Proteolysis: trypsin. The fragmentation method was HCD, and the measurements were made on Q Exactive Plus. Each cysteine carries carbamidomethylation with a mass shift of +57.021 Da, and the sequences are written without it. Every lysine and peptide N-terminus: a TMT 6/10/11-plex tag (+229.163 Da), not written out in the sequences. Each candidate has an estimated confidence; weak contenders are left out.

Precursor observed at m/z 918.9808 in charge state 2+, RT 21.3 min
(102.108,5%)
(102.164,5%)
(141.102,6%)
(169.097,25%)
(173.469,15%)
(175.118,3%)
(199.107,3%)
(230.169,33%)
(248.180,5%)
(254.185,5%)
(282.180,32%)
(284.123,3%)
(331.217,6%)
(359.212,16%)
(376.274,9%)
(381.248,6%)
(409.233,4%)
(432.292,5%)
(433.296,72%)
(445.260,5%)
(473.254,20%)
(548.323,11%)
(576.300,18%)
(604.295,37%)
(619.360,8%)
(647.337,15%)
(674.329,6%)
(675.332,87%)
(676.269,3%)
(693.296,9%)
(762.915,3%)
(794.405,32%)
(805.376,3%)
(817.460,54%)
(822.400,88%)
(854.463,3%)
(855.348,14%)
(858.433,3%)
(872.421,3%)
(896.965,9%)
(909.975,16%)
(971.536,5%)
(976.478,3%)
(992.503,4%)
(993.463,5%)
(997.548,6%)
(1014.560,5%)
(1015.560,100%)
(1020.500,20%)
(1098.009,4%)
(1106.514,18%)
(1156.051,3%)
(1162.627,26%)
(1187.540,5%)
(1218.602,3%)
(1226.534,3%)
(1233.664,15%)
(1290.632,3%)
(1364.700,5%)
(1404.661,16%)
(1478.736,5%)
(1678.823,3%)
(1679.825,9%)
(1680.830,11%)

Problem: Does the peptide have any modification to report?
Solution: No.

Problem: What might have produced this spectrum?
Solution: ENMAFPTPTADGK
Est. probability: 99%

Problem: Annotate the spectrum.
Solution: 199.107: int(PT); 230.169: whole tag; 331.217: a1; 359.212: b1; 376.274: y1; 409.233: y6²⁺; 433.296: y2; 445.260: a2; 473.254: b2; 548.323: y3; 576.300: a3; 604.295: b3; 619.360: y4; 647.337: a4; 675.332: b4; 794.405: a5; 805.376: b5-NH3; 817.460: y6; 822.400: b5; 909.975: precursor-H2O²⁺; 992.503: a7; 997.548: y8-H2O; 1015.560: y8; 1020.500: b7; 1162.627: y9; 1218.602: b9; 1233.664: y10; 1364.700: y11; 1404.661: b11; 1478.736: y12

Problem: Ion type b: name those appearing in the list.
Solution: b1, b2, b3, b4, b5, b7, b9 and b11.